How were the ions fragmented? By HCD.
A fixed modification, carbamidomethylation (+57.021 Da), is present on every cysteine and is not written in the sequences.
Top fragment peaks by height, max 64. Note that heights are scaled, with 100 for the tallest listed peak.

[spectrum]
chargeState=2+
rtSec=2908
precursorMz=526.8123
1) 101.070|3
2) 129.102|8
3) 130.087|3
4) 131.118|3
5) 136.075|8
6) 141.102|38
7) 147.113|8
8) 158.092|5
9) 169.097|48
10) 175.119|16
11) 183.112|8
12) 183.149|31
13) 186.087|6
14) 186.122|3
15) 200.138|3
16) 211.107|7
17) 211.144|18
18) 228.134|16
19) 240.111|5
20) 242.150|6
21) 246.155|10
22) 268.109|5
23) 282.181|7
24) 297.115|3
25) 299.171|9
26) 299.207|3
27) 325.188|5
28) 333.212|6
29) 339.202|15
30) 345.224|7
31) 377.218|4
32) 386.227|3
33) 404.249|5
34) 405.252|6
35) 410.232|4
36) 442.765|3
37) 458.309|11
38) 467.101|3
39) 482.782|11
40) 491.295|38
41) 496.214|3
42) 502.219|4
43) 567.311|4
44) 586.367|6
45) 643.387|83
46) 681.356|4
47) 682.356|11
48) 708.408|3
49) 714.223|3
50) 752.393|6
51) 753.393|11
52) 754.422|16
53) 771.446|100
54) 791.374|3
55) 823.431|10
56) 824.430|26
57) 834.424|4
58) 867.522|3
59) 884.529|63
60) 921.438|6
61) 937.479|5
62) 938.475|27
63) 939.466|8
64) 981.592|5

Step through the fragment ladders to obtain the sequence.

Taking the precursor at m/z 526.8123 with its charge of 2+, we get a neutral mass of 1051.610 Da.

y ions, from the C-terminus, starting at water plus a proton (19.018):
y1 175.119: +156.101 = R
y2 246.155: +71.036 = A
y3 345.224: +99.069 = V
y4 458.309: +113.085 = L/I
y5 586.367: +128.058 = Q
y6 643.387: +57.020 = G
y7 771.446: +128.059 = Q
y8 884.529: +113.083 = L/I
The last y ion falls 168.09 short of MH+, which corresponds to a mass that would fit A + P

b ladder, starting at 1.007 for a proton, read from the N-terminus:
b2 169.097: +168.090 = a mass that would fit A + P
b3 282.181: +113.084 = L/I
b? 708.408: +426.227 = unidentified residues
From the final b ion to the whole peptide (MH+ minus water): 326.20 = unidentified residues

These steps get as far as {168.090}LQGQLVAR, leaving the gaps open. I and L are not distinguished.

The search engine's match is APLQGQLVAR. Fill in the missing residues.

168.090 Da is AP, whose residues add up to 168.090.
Calculated mass 1051.614 Da; observed 1051.610 Da.

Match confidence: almost certain, 99%
Fragment matches: 101.070 Q immonium, 141.102 a2, 158.092 y1-NH3, 169.097 b2, 175.119 y1, 183.149 internal PL-CO, 186.087 internal QG, 211.144 internal PL, 242.150 internal LQ, 246.155 y2, 282.181 b3, 299.171 internal LQG, 339.202 internal PLQ, 345.224 y3, 386.227 y7 2+, 442.765 y8 2+, 458.309 y4, 482.782 y9-NH3 2+, 491.295 y9 2+, 586.367 y5, 643.387 y6, 708.408 b7, 754.422 y7-NH3, 771.446 y7, 884.529 y8